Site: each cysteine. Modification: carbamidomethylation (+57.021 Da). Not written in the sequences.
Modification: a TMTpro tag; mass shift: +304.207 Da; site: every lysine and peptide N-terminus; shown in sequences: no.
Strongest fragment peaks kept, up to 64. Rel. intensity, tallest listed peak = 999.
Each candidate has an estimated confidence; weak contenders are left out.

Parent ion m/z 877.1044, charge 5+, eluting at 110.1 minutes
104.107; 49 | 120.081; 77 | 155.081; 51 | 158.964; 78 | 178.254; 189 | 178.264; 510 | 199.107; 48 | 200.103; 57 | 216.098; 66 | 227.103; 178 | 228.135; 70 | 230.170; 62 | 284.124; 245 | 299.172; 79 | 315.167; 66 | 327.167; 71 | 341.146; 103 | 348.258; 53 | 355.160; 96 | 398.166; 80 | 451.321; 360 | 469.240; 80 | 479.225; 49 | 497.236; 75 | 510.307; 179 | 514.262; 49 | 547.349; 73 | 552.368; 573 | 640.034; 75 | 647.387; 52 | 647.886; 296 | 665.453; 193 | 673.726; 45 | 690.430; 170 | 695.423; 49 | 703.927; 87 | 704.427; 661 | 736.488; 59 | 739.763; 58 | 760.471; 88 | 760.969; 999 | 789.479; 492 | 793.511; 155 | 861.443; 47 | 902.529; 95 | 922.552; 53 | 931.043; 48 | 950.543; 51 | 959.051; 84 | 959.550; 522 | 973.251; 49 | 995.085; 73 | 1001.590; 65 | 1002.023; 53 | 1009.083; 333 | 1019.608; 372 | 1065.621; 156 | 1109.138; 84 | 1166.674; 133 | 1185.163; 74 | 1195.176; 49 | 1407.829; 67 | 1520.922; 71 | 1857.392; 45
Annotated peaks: 451.321 is y1 +K, 552.368 is y2 +T, 665.453 is y3 +L, 736.488 is y4 +A, 793.511 is y5 +G, 922.552 is y6 +E, 1019.608 is y7 +P, 510.307 is y7 2+, 1166.674 is y8 +F, 547.349 is b4 2+, 647.886 is b6 2+ +SN, 704.427 is b7 2+ +L, 1520.922 is b8 +I, 760.969 is b8 2+, 789.479 is b9 2+ +G, 902.529 is b11 2+ +PE, 931.043 is b12 2+ +G, 959.550 is b13 2+ +G, 1009.083 is b14 2+ +V, 1065.621 is b15 2+ +L, 1109.138 is b16 2+ +S, 1001.590 is y7-H2O, 695.423 is b7-H2O 2+, 950.543 is b13-H2O 2+, 155.081 is GP internal, 199.107 is PE-CO internal, 200.103 is QA internal, 216.098 is SQ internal, 227.103 is PE internal, 228.135 is NL internal, 284.124 is GPE internal, 299.172 is VQA internal, 315.167 is SNL internal, 341.146 is GPEG internal, 355.160 is PEGA internal, 120.081 is imm F
Candidates:
1. IKQDSNLIGPEGGVLSSTVVSQVQAVFPEGALTK 99%
Elemental formula: C177[13C]21H329N43[15N]6O60
Cleavages seen: 19 of 33
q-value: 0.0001
Protein: Ankyrin-2 (Ank2, Q8C8R3)
Neutral mass: 4380.486 Da
Order taken from the database: I1-D4, S5-N6, P10-E11, S17-V26

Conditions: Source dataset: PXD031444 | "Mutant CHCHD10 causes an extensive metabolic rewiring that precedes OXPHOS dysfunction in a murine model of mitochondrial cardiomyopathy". Source species: Mus musculus. Sample details: material: heart. Digestion was done with trypsin. Spectra were acquired by HCD fragmentation; the instrument was Orbitrap Fusion Lumos.